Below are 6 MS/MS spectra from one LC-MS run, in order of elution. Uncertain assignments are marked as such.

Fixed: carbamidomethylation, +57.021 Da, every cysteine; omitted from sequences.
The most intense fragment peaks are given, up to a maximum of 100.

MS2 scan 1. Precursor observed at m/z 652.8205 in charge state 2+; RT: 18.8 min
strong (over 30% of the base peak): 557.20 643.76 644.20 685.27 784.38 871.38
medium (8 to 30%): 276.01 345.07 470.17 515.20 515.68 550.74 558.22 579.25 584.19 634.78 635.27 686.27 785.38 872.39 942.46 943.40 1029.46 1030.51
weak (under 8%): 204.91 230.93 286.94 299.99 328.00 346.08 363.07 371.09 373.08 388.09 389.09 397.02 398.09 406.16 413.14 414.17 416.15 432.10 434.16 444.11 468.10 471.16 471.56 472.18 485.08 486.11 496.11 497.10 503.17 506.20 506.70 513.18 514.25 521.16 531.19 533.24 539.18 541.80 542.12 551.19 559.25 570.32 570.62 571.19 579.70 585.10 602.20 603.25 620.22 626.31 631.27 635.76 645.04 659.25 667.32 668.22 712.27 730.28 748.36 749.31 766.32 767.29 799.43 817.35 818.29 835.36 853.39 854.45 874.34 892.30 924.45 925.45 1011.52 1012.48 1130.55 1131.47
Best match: FGASASVQSGHTR (confidence 99%)
Modified residues: none; Molecular formula: C54H85N19O19; Bonds covered: 10 of 12; Protein match: Acyloxyacyl hydrolase (HLI17_17455, A0A7Y2R6I2); Protein positions: 37-49
Peak identities: [(276.01, "y2+ or b3+"), (345.07, "b4-H2O+"), (363.07, "b4+"), (406.16, "a5+"), (413.14, "y3+"), (416.15, "b5-H2O+"), (434.16, "b5+"), (470.17, "y4+"), (471.16, "y4+ isotope"), (503.17, "b6-H2O+"), (515.20, "y10++ or b11++"), (521.16, "b6+"), (539.18, "y5-H2O+"), (550.74, "y11++"), (557.20, "y5+"), (558.22, "y5+ isotope"), (579.25, "y12++"), (602.20, "b7-H2O+"), (603.25, "b7-H2O+ isotope"), (620.22, "b7+"), (643.76, "precursor-H2O++"), (667.32, "y6-H2O+"), (685.27, "y6+"), (686.27, "y6+ isotope"), (730.28, "b8-H2O+"), (748.36, "b8+"), (749.31, "b8+ isotope"), (766.32, "y7-H2O+"), (784.38, "y7+"), (785.38, "y7+ isotope"), (817.35, "b9-H2O+"), (835.36, "b9+"), (853.39, "y8-H2O+"), (871.38, "y8+"), (872.39, "y8+ isotope"), (874.34, "b10-H2O+"), (892.30, "b10+"), (924.45, "y9-H2O+"), (942.46, "y9+"), (943.40, "y9+ isotope"), (1029.46, "y10+ or b11+"), (1130.55, "b12+"), (1131.47, "b12+ isotope")]

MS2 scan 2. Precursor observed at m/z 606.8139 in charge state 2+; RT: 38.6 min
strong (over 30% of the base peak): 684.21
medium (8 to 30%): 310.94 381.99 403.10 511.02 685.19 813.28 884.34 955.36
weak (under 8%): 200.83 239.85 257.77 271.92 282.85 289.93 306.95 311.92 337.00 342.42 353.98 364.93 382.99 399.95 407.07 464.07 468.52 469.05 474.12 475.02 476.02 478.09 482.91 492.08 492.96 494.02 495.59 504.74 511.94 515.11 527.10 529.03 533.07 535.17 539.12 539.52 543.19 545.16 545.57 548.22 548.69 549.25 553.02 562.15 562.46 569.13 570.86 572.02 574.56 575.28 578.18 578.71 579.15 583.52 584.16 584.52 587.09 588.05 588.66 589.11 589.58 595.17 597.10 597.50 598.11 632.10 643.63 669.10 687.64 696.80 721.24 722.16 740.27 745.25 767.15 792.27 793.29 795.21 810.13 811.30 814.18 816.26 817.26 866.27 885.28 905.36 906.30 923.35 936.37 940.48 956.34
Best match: EQAAEPLALDR (confidence 65%) or EQAAEPLAIDR (confidence 30%)
Peak identities under the best match: [(289.93, "y2+"), (310.94, "b3-H2O+"), (381.99, "b4-H2O+"), (403.10, "y3+"), (474.12, "y4+"), (475.02, "y4+ isotope"), (511.02, "b5-H2O+"), (511.94, "b5-H2O+ isotope"), (529.03, "b5+"), (684.21, "y6+"), (685.19, "y6+ isotope"), (721.24, "b7-H2O+"), (792.27, "b8-H2O+"), (813.28, "y7+"), (814.18, "y7+ isotope"), (884.34, "y8+"), (885.28, "y8+ isotope"), (905.36, "b9-H2O+"), (955.36, "y9+"), (956.34, "y9+ isotope")]

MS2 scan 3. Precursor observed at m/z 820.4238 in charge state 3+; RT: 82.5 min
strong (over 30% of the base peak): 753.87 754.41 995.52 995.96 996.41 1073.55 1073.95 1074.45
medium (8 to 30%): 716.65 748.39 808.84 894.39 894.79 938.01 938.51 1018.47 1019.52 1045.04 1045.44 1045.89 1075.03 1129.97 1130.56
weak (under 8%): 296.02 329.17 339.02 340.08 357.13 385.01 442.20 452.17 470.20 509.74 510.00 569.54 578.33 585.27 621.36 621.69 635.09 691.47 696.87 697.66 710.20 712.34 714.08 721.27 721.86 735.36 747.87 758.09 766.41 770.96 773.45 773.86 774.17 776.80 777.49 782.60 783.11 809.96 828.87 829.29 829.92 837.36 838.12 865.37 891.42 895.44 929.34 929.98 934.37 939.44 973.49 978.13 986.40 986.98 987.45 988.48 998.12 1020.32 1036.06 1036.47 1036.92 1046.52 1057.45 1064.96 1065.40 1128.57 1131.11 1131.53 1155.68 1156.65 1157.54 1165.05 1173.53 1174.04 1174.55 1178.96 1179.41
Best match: LSIGVDSNQNYLHPGSVLTSMVK (confidence 99%)
Modified residues: none; Molecular formula: C107H175N29O35S; Bonds covered: 11 of 22
Peak identities: [(470.20, "b5+"), (578.33, "y11++"), (585.27, "b6+"), (716.65, "y13++"), (753.87, "y21+++"), (773.45, "y14++"), (777.49, "y7+"), (894.79, "y16++"), (938.01, "y17++"), (995.96, "y18++"), (1018.47, "y10+"), (1019.52, "y10+ isotope"), (1045.44, "y19++"), (1073.55, "y20++"), (1130.56, "y21++"), (1155.68, "y11+")]

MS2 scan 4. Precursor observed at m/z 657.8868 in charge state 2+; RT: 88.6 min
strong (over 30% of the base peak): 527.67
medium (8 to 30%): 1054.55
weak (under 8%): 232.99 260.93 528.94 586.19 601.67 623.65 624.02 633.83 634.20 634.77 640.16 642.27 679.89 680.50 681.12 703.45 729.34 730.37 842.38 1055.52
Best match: LFPDISPLVVSK (confidence 60%) or IFPDISPLVVSK (confidence 30%)
Peak identities under the best match: [(260.93, "b2+"), (527.67, "y10++"), (586.19, "b5+"), (729.34, "y7+"), (730.37, "y7+ isotope"), (1054.55, "y10+"), (1055.52, "y10+ isotope")]

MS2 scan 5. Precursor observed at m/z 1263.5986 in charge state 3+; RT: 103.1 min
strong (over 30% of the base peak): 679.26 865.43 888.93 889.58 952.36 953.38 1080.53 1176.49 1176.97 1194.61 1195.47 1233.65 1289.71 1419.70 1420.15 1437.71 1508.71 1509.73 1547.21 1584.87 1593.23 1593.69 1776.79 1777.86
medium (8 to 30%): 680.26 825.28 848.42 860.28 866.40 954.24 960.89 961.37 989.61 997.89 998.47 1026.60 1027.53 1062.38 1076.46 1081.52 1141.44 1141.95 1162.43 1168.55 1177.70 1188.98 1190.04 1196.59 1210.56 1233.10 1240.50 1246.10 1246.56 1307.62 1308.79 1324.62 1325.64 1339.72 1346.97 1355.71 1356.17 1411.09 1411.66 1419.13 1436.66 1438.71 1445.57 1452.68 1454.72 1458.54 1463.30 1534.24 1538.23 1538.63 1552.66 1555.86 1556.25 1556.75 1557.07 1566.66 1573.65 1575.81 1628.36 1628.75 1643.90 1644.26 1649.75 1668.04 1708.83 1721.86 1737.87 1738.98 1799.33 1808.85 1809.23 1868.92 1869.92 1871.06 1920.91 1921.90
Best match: FVQETPWAHLDIAGTAMGSPQDEINQSWGSGFGVR (confidence 90%)
Modified residues: none; Molecular formula: C168H246N46O53S; Bonds covered: 14 of 34
Peak identities: [(679.26, "y7+"), (680.26, "y7+ isotope"), (848.42, "y8-NH3+"), (865.43, "y8+"), (866.40, "y8+ isotope"), (888.93, "y16++"), (952.36, "y9+"), (953.38, "y9+ isotope"), (960.89, "y18++"), (1026.60, "y19++"), (1080.53, "y10+"), (1081.52, "y10+ isotope"), (1176.49, "y23++"), (1194.61, "y11+"), (1195.47, "y11+ isotope"), (1307.62, "y12+"), (1308.79, "y12+ isotope"), (1324.62, "b11+"), (1325.64, "b11+ isotope"), (1419.13, "b26++"), (1436.66, "y13+"), (1437.71, "b12+"), (1438.71, "b12+ isotope"), (1508.71, "b13+"), (1509.73, "b13+ isotope"), (1555.86, "b28++"), (1593.23, "y30++"), (1649.75, "b15-NH3+"), (1737.87, "b16+"), (1738.98, "b16+ isotope"), (1776.79, "y16+"), (1777.86, "y16+ isotope"), (1868.92, "b17+"), (1869.92, "b17+ isotope"), (1920.91, "y18+"), (1921.90, "y18+ isotope")]

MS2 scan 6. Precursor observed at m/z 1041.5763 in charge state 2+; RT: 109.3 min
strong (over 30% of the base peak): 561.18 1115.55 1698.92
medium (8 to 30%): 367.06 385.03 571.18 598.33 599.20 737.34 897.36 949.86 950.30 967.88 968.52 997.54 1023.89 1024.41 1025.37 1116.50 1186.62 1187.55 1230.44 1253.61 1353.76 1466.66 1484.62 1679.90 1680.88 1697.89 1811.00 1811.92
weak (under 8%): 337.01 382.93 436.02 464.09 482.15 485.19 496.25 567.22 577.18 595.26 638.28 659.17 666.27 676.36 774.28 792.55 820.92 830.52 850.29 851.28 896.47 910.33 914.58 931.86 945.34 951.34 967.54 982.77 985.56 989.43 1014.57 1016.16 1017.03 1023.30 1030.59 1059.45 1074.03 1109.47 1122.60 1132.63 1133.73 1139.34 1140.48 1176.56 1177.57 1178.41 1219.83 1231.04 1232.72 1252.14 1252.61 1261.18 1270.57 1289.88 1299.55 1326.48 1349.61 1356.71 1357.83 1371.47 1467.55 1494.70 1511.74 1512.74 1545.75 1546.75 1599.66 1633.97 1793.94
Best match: AALLEDLGLAGDITSASVIPR (confidence 99%)
Modified residues: none; Molecular formula: C91H156N24O31; Bonds covered: 9 of 20
Peak identities: [(367.06, "y3-H2O+"), (385.03, "y3+"), (571.18, "y5+"), (595.26, "b6-H2O+"), (830.52, "y8+"), (896.47, "b9+"), (967.54, "b10+"), (1024.41, "b11+"), (1115.55, "y11+"), (1116.50, "y11+ isotope"), (1186.62, "y12+"), (1252.61, "b13+"), (1353.76, "b14+"), (1356.71, "y14+"), (1357.83, "y14+ isotope"), (1511.74, "b16+"), (1512.74, "b16+ isotope"), (1679.90, "b18-H2O+"), (1680.88, "b18-H2O+ isotope"), (1697.89, "b18+"), (1698.92, "b18+ isotope"), (1811.00, "b19+"), (1811.92, "b19+ isotope")]

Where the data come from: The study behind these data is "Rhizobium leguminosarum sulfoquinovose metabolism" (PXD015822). The sample was prepared from Rhizobium cf. leguminosarum. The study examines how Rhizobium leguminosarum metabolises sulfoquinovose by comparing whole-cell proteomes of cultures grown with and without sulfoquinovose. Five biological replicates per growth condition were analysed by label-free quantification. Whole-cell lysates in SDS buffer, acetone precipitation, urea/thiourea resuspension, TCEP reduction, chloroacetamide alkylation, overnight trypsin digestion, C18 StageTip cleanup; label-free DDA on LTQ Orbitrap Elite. Recorded for this sample: material: whole cell lysate; treatment: sulfoquinovose. Digestion protease: trypsin. Acquisition details: instrument LTQ Orbitrap Elite, fragmentation CID. Low-resolution MS/MS; allow 0.5 m/z on fragment masses.